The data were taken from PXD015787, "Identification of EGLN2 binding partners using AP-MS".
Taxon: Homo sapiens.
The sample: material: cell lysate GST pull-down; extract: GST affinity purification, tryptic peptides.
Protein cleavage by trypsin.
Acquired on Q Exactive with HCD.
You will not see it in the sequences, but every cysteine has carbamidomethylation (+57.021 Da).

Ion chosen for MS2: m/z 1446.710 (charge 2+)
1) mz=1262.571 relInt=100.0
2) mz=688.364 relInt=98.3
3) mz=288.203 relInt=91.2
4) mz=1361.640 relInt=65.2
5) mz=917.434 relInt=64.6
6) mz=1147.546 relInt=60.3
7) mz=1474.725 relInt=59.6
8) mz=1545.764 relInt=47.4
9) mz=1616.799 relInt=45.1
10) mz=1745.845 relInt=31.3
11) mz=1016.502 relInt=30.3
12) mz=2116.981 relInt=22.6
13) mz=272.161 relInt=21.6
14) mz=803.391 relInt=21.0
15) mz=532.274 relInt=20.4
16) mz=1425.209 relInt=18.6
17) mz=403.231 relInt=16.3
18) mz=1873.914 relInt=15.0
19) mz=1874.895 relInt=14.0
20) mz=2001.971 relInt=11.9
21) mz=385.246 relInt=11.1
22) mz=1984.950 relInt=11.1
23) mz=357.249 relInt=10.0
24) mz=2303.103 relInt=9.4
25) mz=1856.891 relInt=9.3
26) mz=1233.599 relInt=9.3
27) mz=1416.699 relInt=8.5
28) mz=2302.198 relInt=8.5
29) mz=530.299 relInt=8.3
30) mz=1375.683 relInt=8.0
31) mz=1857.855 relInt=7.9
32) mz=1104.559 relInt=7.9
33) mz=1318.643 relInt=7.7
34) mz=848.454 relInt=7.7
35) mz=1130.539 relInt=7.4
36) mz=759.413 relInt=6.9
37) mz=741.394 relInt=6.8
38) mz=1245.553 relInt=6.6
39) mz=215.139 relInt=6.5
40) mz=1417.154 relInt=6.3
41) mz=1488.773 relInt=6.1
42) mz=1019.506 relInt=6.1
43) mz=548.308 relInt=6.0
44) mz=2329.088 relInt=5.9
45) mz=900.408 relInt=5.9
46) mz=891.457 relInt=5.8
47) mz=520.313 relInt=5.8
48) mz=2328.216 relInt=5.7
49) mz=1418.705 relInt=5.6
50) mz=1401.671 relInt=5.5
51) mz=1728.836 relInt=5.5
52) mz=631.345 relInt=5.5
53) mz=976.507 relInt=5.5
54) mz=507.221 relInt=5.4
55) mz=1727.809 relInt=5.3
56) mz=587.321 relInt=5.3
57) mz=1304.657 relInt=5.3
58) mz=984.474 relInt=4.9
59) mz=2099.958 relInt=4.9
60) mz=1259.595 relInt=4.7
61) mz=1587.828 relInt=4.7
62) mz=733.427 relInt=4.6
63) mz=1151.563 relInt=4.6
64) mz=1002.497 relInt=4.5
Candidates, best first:
* TLGLYGK[Carbamyl]DQQEAALVDMVNDGVEDLR | 90%
Modifications: carbamylation on K7; Share of listed intensity explained: 79%; Bond coverage: 21 of 25; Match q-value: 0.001; Protein match: Glutathione S-transferase P (GSTP1, P09211); Taxon: Homo sapiens; Order not fixed by the main ion series: T1-L2, G6-K7, Q10-E11, L25-R26
Peak assignments:
* 215.139 = b2
* 272.161 = b3
* 288.203 = y2
* 357.249 = a4
* 385.246 = b4
* 403.231 = y3
* 507.221 = internal YGK[Carbamyl]D
* 520.313 = a5
* 530.299 = b5-H2O
* 532.274 = y4
* 548.308 = b5
* 587.321 = b6-H2O
* 631.345 = y5
* 688.364 = y6
* 759.413 = b7-NH3
* 803.391 = y7
* 891.457 = b8
* 900.408 = y8-NH3
* 917.434 = y8
* 1002.497 = b9-NH3
* 1016.502 = y9
* 1147.546 = y10
* 1245.553 = y11-NH3
* 1259.595 = b11-NH3
* 1262.571 = y11
* 1361.640 = y12
* 1401.671 = b13-NH3
* 1418.705 = b13
* 1474.725 = y13
* 1545.764 = y14
* 1616.799 = y15
* 1728.836 = b16-NH3
* 1873.914 = y17
* 2001.971 = y18
* 2099.958 = y19-NH3
* 2116.981 = y19